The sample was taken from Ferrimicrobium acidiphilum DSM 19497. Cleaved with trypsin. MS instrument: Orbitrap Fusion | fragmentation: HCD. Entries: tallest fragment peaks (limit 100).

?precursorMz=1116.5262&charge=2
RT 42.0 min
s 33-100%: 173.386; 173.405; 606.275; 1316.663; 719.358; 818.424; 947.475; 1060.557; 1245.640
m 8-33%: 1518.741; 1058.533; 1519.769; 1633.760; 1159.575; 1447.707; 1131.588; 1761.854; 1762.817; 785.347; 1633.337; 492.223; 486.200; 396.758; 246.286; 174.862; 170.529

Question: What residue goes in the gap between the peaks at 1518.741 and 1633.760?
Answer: The separation is 115.019, consistent with aspartate (D) at residue mass 115.027.

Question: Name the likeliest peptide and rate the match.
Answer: DLGGGAGADAMANALEVINTDEK, probability 99%

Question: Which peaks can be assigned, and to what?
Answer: y4 (492.223) | y5 (606.275) | y6 (719.358) | b10 (785.347) | y7 (818.424) | y8 (947.475) | y9 (1060.557) | y10 (1131.588) | y11 (1245.640) | y12 (1316.663) | y13 (1447.707) | y14 (1518.741) | y15 (1633.760) | y17 (1761.854)

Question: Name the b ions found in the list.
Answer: b10.

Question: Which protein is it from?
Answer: Succinate--CoA ligase [ADP-forming] subunit beta (sucC, A0A0D8FTE7), residues 280 to 302.